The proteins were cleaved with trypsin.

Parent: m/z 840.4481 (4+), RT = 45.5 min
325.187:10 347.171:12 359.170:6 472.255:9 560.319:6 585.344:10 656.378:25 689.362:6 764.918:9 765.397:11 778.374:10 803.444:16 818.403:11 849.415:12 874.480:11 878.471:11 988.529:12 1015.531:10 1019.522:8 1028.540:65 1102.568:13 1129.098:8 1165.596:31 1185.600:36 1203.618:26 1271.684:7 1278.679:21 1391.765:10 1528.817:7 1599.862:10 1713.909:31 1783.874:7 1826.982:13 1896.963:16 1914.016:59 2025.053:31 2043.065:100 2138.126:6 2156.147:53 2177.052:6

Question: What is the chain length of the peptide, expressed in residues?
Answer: The peptide has 29 residues.

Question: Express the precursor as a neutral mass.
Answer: The neutral mass is 3357.763 Da, from (m/z − 1.00728) × 4.

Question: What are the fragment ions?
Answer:
y17	2043.07
y8	1028.54
y16	1914.02
y18	2156.15
b11-H2O	1185.60
y9	1165.60
y14	1713.91
y17-H2O	2025.05
b11	1203.62
b6	656.38
y10	1278.68
b7	803.44
b10	1102.57
y15	1826.98
b9	988.53
b8	874.48
y6	818.40
internal PNL	325.19
b5	585.34
y13	1599.86
y11	1391.77
b4	472.26
y12++	764.92
y19++	1129.10
y12	1528.82
y18-H2O	2138.13
y5	689.36
b3	359.17
y4	560.32

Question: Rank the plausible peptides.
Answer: {"FPNLLAFANNTIESINAHLLHPIEEYHLK": "firm"}
Probable second peptide in the scan: AQFVPLPVSVSVEFAVAATDC(cam)IAK, 3+, precursor 840.45. Ions: b3 347.17, y7 778.37, y8 849.42, y10 1019.52